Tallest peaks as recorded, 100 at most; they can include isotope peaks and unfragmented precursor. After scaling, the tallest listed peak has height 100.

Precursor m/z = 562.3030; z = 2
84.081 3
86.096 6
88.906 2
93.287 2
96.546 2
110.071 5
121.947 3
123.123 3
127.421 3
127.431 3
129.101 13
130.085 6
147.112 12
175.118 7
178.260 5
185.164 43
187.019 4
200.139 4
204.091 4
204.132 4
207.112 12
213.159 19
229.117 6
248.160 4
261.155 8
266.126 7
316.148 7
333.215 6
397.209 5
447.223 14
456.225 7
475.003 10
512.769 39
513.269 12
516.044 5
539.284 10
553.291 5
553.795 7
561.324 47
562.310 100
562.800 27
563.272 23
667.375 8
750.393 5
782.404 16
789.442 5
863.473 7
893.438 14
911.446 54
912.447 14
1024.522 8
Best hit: VLEDKYGATK (confidence 99%)
Share of listed intensity explained: 49% | Cleavages seen: 7 of 9 | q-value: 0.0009 | Stretches of unproven order: Y6-A8
Ions assigned:
911.446 y8
185.164 a2
512.769 y9^2
213.159 b2
782.404 y7
447.223 y8-H2O^2
912.447 y8 13C
893.438 y8-H2O
129.101 y1-H2O
513.269 y9^2 13C
147.112 y1
539.284 y5
1024.522 y9
667.375 y6
456.225 y8^2
553.795 prec-NH3^2
86.096 imm L/I
130.085 y1-NH3
553.291 prec-H2O^2
248.160 y2
84.081 imm K-NH3

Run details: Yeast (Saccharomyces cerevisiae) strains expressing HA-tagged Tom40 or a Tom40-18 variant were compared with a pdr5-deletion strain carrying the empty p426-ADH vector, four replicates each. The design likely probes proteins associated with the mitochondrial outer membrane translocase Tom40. Sample details: organism: Saccharomyces cerevisiae. The digest was prepared with trypsin. Fragmentation was done with HCD.